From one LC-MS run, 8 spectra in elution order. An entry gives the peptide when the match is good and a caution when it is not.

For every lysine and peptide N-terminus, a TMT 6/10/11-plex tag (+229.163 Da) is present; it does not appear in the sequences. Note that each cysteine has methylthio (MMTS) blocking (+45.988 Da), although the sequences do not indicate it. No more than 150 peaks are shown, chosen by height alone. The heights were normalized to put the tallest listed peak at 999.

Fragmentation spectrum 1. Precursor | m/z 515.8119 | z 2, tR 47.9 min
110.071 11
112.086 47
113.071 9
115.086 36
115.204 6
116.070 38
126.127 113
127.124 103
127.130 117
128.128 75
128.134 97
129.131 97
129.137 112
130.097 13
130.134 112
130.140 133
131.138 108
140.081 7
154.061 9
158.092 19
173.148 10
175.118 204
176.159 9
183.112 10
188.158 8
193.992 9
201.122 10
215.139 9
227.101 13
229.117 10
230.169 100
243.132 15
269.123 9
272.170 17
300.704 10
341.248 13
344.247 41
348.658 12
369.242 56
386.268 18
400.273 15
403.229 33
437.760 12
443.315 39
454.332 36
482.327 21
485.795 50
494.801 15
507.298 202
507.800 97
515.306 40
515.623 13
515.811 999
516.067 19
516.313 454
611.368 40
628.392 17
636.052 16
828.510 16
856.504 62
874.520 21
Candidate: none found

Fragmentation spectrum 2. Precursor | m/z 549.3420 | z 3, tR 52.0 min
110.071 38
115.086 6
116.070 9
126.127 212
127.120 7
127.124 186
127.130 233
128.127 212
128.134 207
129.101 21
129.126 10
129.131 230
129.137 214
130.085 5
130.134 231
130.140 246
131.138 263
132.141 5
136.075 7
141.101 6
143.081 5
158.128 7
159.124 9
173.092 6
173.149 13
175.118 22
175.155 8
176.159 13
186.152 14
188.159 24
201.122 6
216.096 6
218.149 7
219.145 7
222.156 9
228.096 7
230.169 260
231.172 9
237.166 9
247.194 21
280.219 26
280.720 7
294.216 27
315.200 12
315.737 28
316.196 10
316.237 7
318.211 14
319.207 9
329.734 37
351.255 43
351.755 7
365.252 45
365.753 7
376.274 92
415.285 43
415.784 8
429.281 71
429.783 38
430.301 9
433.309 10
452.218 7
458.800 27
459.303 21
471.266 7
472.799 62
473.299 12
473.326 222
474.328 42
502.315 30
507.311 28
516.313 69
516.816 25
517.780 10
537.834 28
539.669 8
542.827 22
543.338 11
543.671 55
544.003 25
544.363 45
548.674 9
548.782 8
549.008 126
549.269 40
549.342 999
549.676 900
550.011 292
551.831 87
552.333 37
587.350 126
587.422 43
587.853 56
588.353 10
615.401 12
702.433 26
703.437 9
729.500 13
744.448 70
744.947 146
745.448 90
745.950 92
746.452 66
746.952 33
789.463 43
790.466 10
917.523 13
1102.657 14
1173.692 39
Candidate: not identified

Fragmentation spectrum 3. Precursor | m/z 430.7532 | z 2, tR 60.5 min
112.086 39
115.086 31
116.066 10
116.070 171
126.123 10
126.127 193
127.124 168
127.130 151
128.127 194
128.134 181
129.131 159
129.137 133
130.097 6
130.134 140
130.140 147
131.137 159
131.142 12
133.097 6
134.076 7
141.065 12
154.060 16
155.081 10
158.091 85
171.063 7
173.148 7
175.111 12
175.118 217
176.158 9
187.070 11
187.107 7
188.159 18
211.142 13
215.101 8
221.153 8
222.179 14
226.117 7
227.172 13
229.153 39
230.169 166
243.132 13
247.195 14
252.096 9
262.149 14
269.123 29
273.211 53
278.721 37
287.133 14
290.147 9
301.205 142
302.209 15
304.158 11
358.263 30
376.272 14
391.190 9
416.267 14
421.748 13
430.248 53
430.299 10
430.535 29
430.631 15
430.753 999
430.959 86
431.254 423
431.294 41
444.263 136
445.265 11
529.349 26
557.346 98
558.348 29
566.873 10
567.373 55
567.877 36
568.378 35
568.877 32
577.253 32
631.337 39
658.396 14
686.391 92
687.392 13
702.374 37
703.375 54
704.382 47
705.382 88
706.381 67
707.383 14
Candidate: no peptide assigned

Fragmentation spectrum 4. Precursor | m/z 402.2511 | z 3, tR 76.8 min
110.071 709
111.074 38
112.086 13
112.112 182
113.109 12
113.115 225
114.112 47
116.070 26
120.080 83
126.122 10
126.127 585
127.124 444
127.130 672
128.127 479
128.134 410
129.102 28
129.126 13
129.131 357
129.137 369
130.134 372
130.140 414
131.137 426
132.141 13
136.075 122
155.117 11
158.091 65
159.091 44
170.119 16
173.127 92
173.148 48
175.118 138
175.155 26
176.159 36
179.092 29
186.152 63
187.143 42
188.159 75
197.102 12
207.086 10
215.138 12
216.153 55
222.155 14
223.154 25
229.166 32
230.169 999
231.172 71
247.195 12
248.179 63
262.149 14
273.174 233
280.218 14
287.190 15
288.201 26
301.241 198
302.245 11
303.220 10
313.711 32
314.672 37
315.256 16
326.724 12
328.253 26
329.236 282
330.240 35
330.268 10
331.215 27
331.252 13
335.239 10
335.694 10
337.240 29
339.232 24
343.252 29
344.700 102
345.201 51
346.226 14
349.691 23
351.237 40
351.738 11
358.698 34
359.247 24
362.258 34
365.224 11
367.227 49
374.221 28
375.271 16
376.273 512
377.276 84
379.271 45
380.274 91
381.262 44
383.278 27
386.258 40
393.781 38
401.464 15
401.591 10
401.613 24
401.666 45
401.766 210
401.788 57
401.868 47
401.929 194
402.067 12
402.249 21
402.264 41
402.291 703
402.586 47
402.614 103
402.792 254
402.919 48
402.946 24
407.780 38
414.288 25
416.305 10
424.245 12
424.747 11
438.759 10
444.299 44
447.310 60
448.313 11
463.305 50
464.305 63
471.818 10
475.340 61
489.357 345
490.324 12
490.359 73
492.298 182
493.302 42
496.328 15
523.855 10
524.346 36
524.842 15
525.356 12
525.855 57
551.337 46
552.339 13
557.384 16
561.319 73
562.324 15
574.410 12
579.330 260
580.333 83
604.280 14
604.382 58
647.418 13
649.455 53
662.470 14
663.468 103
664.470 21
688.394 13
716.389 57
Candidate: none found

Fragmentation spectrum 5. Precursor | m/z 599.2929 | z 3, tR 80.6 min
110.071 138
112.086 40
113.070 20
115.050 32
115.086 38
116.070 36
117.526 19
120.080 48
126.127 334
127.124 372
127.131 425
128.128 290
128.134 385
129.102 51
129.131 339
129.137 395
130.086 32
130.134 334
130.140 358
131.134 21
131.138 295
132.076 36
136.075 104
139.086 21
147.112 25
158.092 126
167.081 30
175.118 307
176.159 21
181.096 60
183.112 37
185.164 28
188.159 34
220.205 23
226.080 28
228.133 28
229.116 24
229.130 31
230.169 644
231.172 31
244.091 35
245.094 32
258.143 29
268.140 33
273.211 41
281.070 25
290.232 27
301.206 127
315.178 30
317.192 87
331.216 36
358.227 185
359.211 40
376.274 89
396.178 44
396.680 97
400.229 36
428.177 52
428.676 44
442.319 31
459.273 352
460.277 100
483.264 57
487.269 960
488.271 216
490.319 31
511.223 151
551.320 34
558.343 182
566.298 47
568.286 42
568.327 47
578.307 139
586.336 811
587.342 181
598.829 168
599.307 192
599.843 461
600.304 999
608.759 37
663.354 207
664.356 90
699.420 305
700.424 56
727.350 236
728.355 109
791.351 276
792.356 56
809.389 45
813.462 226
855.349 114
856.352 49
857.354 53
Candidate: no reliable match

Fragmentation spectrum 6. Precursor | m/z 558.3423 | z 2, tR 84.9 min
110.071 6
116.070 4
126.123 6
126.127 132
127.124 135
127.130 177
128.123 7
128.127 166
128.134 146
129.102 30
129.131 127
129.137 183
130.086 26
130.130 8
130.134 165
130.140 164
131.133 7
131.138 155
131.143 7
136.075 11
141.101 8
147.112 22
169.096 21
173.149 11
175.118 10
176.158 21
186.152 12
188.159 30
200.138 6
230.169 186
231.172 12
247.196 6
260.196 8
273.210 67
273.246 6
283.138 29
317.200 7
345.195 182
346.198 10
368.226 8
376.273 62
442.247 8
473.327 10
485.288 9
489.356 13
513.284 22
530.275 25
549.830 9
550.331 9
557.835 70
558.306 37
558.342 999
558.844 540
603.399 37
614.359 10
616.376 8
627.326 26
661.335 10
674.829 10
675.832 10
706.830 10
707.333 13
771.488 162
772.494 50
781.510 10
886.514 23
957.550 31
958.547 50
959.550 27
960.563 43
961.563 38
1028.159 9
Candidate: no peptide assigned

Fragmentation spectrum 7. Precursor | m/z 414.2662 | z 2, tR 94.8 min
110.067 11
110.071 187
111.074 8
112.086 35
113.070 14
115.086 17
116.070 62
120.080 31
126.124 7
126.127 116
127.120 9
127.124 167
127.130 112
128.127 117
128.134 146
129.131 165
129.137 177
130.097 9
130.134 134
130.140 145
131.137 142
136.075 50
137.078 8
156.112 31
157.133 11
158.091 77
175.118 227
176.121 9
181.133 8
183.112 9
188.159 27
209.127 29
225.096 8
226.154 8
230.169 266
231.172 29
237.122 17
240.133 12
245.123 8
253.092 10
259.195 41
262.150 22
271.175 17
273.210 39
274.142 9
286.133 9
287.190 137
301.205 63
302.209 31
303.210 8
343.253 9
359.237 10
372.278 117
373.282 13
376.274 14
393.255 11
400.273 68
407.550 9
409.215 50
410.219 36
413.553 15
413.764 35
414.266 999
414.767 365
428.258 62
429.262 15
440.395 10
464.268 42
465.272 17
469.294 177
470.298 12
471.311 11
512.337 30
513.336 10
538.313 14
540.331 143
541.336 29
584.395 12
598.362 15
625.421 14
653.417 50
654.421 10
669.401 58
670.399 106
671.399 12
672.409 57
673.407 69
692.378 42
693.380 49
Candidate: none found

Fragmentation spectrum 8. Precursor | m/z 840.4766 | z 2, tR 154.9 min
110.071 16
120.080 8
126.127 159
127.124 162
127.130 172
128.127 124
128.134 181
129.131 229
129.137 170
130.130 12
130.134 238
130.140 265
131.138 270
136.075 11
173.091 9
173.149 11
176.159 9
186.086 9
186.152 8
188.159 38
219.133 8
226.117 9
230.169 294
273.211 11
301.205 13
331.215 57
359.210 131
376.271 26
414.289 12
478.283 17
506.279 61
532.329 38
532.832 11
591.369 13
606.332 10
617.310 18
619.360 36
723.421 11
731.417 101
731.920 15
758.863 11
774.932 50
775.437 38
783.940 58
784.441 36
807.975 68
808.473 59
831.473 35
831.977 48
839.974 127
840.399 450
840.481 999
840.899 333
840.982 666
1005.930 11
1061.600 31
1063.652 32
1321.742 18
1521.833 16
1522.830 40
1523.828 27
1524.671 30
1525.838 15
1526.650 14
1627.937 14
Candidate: EFLSKPTAESI
Certainty: tentative
Also possible: none
Annotated peaks:
| m/z | ion |
|---|---|
| 120.080 | imm F |
| 126.127 | tag reporter |
| 127.124 | tag reporter |
| 127.130 | tag reporter |
| 128.127 | tag reporter |
| 128.134 | tag reporter |
| 129.131 | tag reporter |
| 129.137 | tag reporter |
| 130.130 | tag reporter |
| 130.134 | tag reporter |
| 130.140 | tag reporter |
| 131.138 | tag reporter |
| 173.091 | TA internal |
| 219.133 | y2 |
| 230.169 | whole tag |
| 331.215 | a1 |
| 359.210 | b1 |
| 478.283 | a2 |
| 506.279 | b2 |
| 532.329 | b5(2+) |
| 532.832 | b5(2+) iso1 |
| 591.369 | a3 |
| 617.310 | y6 |
| 619.360 | b3 |
| 731.417 | b9(2+) |
| 731.920 | b9(2+) iso1 |
| 774.932 | b10(2+) |
| 775.437 | b10(2+) iso1 |
| 831.473 | precursor-18(2+) |
| 831.977 | precursor-18(2+) iso1 |
| 840.481 | precursor(2+) |
| 840.982 | precursor(2+) iso1 |
| 1061.600 | y8 |
| 1063.652 | b5 |
| 1321.742 | y10 |

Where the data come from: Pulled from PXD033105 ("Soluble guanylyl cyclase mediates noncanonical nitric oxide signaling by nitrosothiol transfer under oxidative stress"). The study covers Mus musculus and Rattus norvegicus. Digested with trypsin. Note that the instrument was Q Exactive HF.